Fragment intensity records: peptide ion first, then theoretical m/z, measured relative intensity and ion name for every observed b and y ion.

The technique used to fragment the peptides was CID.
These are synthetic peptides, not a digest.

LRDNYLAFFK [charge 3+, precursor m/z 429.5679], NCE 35
(147.1128,2) [y1]
(221.1284,1) [y3²⁺]
(250.1348,1) [b4²⁺]
(256.6470,8) [y4²⁺]
(270.1924,1) [b2]
(294.1812,3) [y2]
(313.1891,12) [y5²⁺]
(331.6665,19) [b5²⁺]
(385.2194,1) [b3]
(388.2085,67) [b6²⁺]
(394.7207,5) [y6²⁺]
(423.7271,14) [b7²⁺]
(441.2496,15) [y3]
(451.7422,1) [y7²⁺]
(497.2613,2) [b8²⁺]
(499.2623,3) [b4]
(509.2556,1) [y8²⁺]
(512.2867,100) [y4]
(570.7955,1) [b9²⁺]
(625.3708,18) [y5]
(662.3256,24) [b5]
(775.4097,2) [b6]
(788.4341,1) [y6]
(846.4468,1) [b7]
(993.5153,1) [b8]

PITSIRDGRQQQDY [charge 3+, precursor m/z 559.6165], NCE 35
(182.0812,2) [y1]
(211.1441,12) [b2]
(297.1081,2) [y2]
(312.1918,3) [b3]
(334.7081,1) [b6²⁺]
(392.2216,1) [b7²⁺]
(399.2238,1) [b4]
(419.1961,1) [y6²⁺]
(420.7323,1) [b8²⁺]
(425.1667,1) [y3]
(447.7068,1) [y7²⁺]
(512.3079,1) [b5]
(562.8122,1) [b10²⁺]
(626.8415,3) [b11²⁺]
(639.8129,3) [y10²⁺]
(668.4090,1) [b6]
(681.2839,1) [y5]
(683.3289,13) [y11²⁺]
(690.8707,9) [b12²⁺]
(733.8528,100) [y12²⁺]
(748.3842,15) [b13²⁺]
(783.4359,1) [b7]
(790.3948,44) [y13²⁺]
(837.3849,1) [y6]
(840.4574,1) [b8]
(894.4064,6) [y7]
(996.5585,1) [b9]
(1009.4333,1) [y8]
(1124.6171,1) [b10]
(1252.6757,1) [b11]

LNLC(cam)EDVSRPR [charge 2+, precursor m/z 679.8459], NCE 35
(228.1343,14) [b2]
(272.1717,23) [y2]
(307.6903,5) [y5²⁺]
(341.2183,8) [b3]
(365.2037,4) [y6²⁺]
(428.2728,4) [y3]
(501.2490,12) [b4]
(509.7404,9) [y8²⁺]
(515.3049,16) [y4]
(544.2637,3) [b9²⁺]
(566.2824,25) [y9²⁺]
(592.7900,3) [b10²⁺]
(614.3733,100) [y5]
(623.3038,18) [y10²⁺]
(630.2916,11) [b5]
(729.4002,13) [y6]
(745.3185,20) [b6]
(844.3869,3) [b7]
(858.4428,5) [y7]
(1018.4734,7) [y8]
(1087.5200,26) [b9]
(1131.5575,2) [y9]
(1184.5729,7) [b10]
(1245.6005,1) [y10]

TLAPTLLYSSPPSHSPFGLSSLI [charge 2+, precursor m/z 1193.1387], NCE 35
(383.2289,1) [b4]
(419.2500,1) [y4]
(484.2766,1) [b5]
(532.3341,1) [y5]
(589.3555,3) [y6]
(597.3607,4) [b6]
(621.3299,1) [y12²⁺]
(710.4447,5) [b7]
(733.3879,1) [b14²⁺]
(736.4240,2) [y7]
(776.9039,1) [b15²⁺]
(825.4303,1) [b16²⁺]
(833.4767,8) [y8]
(838.4199,1) [y16²⁺]
(873.5081,6) [b8]
(920.5088,10) [y9]
(927.4753,4) [b18²⁺]
(951.5040,1) [y18²⁺]
(960.5400,6) [b9]
(984.0173,23) [b19²⁺]
(1027.5333,13) [b20²⁺]
(1047.5721,13) [b10]
(1050.5542,54) [y20²⁺]
(1057.5676,4) [y10]
(1071.0493,11) [b21²⁺]
(1142.6149,2) [y22²⁺]
(1144.5997,5) [y11]
(1144.6249,5) [b11]
(1241.6525,6) [y12]
(1241.6776,6) [b12]
(1328.7096,2) [b13]
(1338.7052,100) [y13]
(1425.7373,25) [y14]
(1465.7686,4) [b14]
(1512.7693,26) [y15]
(1552.8005,7) [b15]
(1649.8534,1) [b16]
(1675.8326,21) [y16]
(1788.9166,8) [y17]
(1796.9218,11) [b17]
(1853.9432,2) [b18]
(1902.0007,2) [y18]
(1967.0273,5) [b19]